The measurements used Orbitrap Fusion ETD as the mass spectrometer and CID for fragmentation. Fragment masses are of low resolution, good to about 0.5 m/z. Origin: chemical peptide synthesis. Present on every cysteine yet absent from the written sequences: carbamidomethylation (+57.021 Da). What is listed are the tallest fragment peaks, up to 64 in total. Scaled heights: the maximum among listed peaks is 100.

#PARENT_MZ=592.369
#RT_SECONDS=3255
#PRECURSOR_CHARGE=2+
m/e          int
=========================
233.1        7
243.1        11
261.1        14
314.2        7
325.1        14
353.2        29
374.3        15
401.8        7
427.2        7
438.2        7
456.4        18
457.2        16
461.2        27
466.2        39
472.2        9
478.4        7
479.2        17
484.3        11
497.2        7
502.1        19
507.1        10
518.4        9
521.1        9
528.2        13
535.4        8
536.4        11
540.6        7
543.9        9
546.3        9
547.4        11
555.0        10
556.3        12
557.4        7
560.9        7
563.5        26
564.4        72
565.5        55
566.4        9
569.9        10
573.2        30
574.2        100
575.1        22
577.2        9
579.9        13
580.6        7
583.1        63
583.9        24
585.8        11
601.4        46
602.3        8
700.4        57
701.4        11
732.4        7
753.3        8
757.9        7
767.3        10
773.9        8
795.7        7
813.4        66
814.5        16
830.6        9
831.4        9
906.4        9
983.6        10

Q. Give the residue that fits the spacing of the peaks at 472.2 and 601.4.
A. Gap of 129.2 observed, consistent with residue mass 129.0 for glutamate (E).

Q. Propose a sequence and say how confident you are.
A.
1. EAGLLVELVLK (almost certain)

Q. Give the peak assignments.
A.
- 813.4: y_7
- 700.4: y_6
- 601.4: y_5
- 466.2: b_5-H2O
- 353.2: b_4-H2O
- 814.5: y_7 isotope
- 701.4: y_6 isotope
- 484.3: b_5
- 243.1: y_2-NH3
- 983.6: y_9
- 472.2: y_4
- 906.4: b_9-H2O
- 602.3: y_5 isotope

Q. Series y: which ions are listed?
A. y4, y5, y6, y7 and y9.

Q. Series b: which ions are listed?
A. b5.

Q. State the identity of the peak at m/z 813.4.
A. m/z 813.4 is y_7: the last 7 residues (LVELVLK), charge 1+.